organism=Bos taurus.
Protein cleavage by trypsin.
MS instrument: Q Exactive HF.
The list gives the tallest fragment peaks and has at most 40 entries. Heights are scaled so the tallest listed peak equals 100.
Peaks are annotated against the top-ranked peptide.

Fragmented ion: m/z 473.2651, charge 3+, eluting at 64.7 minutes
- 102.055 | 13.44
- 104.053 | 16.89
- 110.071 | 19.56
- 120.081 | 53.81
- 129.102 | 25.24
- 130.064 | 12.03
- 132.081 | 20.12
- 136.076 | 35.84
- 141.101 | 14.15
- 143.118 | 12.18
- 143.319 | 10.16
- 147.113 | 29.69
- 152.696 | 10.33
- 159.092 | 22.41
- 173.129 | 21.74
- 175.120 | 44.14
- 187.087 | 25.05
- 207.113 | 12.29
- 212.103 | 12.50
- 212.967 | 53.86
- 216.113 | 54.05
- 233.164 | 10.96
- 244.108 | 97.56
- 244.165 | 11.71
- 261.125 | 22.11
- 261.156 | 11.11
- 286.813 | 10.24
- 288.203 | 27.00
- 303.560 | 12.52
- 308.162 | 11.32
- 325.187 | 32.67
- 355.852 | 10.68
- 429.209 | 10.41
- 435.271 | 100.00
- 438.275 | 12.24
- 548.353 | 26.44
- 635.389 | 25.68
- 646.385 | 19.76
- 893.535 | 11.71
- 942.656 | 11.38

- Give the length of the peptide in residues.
  A total of 13 residues.

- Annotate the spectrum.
  175.120 y1+ | 288.203 y2+ | 435.271 y3+ | 548.353 y4+ | 635.389 y5+ | 212.103 b2+ | 325.187 b3+ | 438.275 b4+ | 308.162 b3-NH3+ | 120.081 immonium F

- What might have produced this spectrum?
  NPIISSGNSLFLR - very high, 99%

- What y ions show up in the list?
  y1, y2, y3, y4 and y5.

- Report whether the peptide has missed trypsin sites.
  No missed sites.